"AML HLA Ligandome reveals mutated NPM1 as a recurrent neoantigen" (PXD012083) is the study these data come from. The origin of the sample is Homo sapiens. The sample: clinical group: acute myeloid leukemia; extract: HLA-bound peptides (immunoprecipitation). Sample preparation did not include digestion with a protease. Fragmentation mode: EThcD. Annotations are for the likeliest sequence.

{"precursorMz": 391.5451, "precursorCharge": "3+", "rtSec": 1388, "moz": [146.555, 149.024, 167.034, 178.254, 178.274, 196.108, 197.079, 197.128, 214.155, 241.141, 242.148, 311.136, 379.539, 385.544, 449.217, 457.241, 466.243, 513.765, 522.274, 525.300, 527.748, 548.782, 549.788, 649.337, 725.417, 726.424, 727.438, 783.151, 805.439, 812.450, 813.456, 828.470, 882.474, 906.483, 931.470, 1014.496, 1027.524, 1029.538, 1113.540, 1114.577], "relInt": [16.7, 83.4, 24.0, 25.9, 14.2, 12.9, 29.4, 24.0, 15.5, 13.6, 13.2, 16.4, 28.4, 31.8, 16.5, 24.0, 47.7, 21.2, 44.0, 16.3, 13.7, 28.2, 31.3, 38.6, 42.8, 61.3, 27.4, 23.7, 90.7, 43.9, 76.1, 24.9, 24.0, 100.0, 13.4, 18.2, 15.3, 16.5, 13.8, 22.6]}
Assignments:
  828.470 y7
  931.470 y8 +C
  466.243 y8++
  525.300 z4
  725.417 z6 +SI
  812.450 z7 +S
  242.148 b2 +QI
  513.765 b9++
  449.217 c4
  649.337 c6 +SI
  805.439 c7 +R
  906.483 c8 +T
  522.274 c9++ +H
  457.241 y8-H2O++
  1027.524 y9-NH3
  726.424 z6+H
  813.456 z7+H
  214.155 a2
  385.544 prec-H2O+++
Top hit: QICSSIRTHK (confident, 99%)
PTMs: none; Molecular formula: C48H85N17O15S; Precursor mass error: +0.3 ppm; Bond coverage: 7 of 9; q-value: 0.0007; From protein: Borealin (CDCA8, Q53HL2)